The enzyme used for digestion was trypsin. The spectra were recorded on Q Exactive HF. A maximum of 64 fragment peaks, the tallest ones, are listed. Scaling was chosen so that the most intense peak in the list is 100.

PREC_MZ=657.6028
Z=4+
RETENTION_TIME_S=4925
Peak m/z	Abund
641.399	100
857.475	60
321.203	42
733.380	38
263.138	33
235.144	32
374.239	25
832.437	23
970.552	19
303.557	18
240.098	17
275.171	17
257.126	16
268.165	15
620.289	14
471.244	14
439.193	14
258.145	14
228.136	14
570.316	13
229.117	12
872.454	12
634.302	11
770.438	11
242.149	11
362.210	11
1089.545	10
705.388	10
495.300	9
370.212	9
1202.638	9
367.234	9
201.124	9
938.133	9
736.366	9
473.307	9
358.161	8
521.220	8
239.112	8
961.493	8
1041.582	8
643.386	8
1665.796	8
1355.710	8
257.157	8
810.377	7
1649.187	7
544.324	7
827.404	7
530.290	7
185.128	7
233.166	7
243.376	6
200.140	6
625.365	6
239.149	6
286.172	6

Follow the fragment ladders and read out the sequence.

In neutral form, the 4+ precursor at m/z 657.6028 has a mass of 2626.382 Da.

y series, read from the C-terminus, starting from water plus a proton (19.018):
y2 275.171: +256.153 = a gap that could be K + Q
y3 374.239: +99.068 = V
y4 473.307: +99.068 = V
y6 641.399: +168.092 = a gap that could be A + P
y7 770.438: +129.039 = E
y8 857.475: +87.037 = S
y9 970.552: +113.077 = L/I
y10 1041.582: +71.030 = A
Between the last y ion and the whole peptide (MH+): 1585.81 = an unassigned stretch

b series, N-terminal residue first, counted from a proton (1.007):
b2 263.138: +262.131 = a gap that could be V + Y
b3 362.210: +99.072 = V
b5 620.289: +258.079 = perhaps E + E
b6 733.380: +113.091 = L/I
b7 832.437: +99.057 = V
b8 961.493: +129.056 = E
b9 1089.545: +128.052 = Q
b10 1202.638: +113.093 = L/I

Between the cleavages of b 1202.638 and y 1041.582, by the precursor mass: 384.18 = an unassigned stretch

Combined: <gap 262.131>V<gap 258.079>LVEQL<gap 384.18>ALSE<gap 168.092>VV<gap 256.153>. These steps give only the mass of each gap. Any L could be I.

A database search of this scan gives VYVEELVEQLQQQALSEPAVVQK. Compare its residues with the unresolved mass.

262.131 Da is VY, whose residues add up to 262.132.
258.079 Da is EE, whose residues add up to 258.085.
384.18 Da is QQQ, whose residues add up to 384.176.
168.092 Da is PA, whose residues add up to 168.090.
256.153 Da is QK, whose residues add up to 256.154.
The peptide's calculated mass is 2626.385 Da.

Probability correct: 0.99
Interpreted peaks: 185.128 [int AL] | 200.140 [int VQ-CO] | 201.124 [int LS] | 228.136 [int VQ] | 229.117 [int VE] | 235.144 [a(2)] | 242.149 [int QL] | 257.126 [int QQ] | 258.145 [y(2)-NH3] | 263.138 [b(2)] | 268.165 [int PAV] | 275.171 [y(2)] | 321.203 [y(6)++] | 358.161 [int VEE] | 362.210 [b(3)] | 367.234 [int PAVV] | 374.239 [y(3)] | 471.244 [int VEEL] | 473.307 [y(4)] | 521.220 [int YVEE] | 620.289 [b(5)] | 641.399 [y(6)] | 733.380 [b(6)] | 770.438 [y(7)] | 832.437 [b(7)] | 857.475 [y(8)] | 961.493 [b(8)] | 970.552 [y(9)] | 1041.582 [y(10)] | 1089.545 [b(9)] | 1202.638 [b(10)]